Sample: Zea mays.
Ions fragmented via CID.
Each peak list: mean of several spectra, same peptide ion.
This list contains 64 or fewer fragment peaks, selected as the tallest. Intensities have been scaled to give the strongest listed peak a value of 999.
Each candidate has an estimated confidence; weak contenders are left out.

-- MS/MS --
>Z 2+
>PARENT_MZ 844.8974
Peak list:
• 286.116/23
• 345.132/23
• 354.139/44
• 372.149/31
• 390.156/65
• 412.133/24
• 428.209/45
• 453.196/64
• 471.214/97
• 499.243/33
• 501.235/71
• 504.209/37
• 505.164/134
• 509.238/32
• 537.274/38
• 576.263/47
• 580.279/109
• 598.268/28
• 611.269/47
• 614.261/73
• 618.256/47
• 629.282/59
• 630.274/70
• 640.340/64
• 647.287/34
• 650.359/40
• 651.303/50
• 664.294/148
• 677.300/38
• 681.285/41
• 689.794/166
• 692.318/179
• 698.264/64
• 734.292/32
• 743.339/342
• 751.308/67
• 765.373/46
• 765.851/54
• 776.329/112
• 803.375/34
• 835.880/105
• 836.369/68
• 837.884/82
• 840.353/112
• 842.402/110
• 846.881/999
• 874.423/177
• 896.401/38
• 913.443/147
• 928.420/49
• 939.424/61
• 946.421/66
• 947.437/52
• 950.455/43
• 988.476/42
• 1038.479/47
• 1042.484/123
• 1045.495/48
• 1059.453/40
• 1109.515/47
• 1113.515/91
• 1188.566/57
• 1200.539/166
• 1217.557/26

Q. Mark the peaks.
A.
509.238 → y4
580.279 → y5 +A
743.339 → y6 +Y
842.402 → y7 +V
913.443 → y8 +A
1042.484 → y9 +E
1113.515 → y10 +A
1200.539 → y11 +S
765.851 → y15++
390.156 → b5
576.263 → b7 +VS
647.287 → b8 +A
776.329 → b9 +E
946.421 → b11 +AV
1109.515 → b12 +Y
896.401 → y8-NH3
372.149 → b5-H2O
471.214 → b6-H2O
629.282 → b8-H2O
928.420 → b11-H2O
835.880 → prec-H2O++
836.369 → prec-NH3++
947.437 → b11 13C

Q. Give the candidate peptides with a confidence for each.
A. SASGSVSAEAVYANYGR
Probability correct: 99%
Lower-ranked matches: none

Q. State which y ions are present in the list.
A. y4, y5, y6, y7, y8, y9, y10, y11 and y15.

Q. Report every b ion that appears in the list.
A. b5, b7, b8, b9, b11 and b12.